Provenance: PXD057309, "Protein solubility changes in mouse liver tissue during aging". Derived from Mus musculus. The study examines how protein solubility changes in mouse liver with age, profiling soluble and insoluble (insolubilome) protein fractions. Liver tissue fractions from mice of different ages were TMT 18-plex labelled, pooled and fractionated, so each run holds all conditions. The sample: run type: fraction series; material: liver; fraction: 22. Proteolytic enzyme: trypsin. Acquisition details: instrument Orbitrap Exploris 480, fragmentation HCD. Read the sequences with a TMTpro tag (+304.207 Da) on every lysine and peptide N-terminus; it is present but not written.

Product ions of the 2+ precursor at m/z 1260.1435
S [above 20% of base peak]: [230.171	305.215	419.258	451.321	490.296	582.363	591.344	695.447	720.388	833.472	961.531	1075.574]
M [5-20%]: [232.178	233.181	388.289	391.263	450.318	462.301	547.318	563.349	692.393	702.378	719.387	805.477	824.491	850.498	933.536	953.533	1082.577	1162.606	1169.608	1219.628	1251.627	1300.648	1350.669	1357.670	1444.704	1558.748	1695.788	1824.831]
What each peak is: b4 = 720.388; y1 = 451.321; b1 = 419.258; b5 = 833.472; y2 = 582.363; b6 = 961.531; b3 = 591.344; b2 = 490.296; y3 = 695.447; tag ion = 305.215; b7 = 1075.574; y4 = 824.491; a4 = 692.393; y7 = 1169.608; y5 = 953.533; a2 = 462.301; y9 = 1357.670; a5 = 805.477; y10 = 1444.704; b4-H2O = 702.378; b8 = 1162.606; y11 = 1558.748; b9 = 1219.628; b10 = 1350.669; y6 = 1082.577; parent-NH3++ = 1251.627; a3 = 563.349; a6 = 933.536; a1 = 391.263; b14 = 1824.831; y8 = 1300.648; b13 = 1695.788
Best candidate: NATELQNSGMSEEELMK
How sure: 0.99
Competing matches: none in contention
Mods: only the fixed ones; Bonds covered: 16 of 16; Source protein: Peroxisomal biogenesis factor 19 (Pex19, Q8VCI5)